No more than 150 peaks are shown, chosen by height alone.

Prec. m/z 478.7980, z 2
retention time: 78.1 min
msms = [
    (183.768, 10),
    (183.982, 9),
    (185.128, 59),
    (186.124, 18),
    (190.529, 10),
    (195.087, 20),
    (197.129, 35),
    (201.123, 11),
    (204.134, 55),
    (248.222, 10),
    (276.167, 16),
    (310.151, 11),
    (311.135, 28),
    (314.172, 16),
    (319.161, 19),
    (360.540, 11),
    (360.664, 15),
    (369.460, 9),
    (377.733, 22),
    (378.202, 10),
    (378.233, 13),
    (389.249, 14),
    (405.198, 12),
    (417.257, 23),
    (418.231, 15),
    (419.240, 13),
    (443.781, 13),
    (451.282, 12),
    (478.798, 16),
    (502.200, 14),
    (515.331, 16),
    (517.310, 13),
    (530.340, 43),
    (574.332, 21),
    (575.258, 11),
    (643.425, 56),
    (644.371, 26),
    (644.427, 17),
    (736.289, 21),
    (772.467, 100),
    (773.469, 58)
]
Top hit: ALELLNRK
Confidence: 0.99
Calculated monoisotopic mass: 955.5815 Da; Bond coverage: 4 of 7; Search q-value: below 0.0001; Protein: Transketolase (tkt, Q8KBB9); Stretches of unproven order: A1-L2, N6-K8
Annotated peaks: 772.47 y6 | 185.13 b2 | 773.47 y6 isotope | 643.43 y5 | 530.34 y4 | 417.26 y3 | 377.73 y6-H2O++ | 644.43 y5 isotope | 478.80 p++ | 314.17 b3 | 378.23 y6-H2O++ isotope

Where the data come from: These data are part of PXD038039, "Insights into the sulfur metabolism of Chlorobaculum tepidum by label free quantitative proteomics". Sampled organism(s): Chlorobaculum tepidum TLS. The protease used was trypsin. Frag. method: HCD.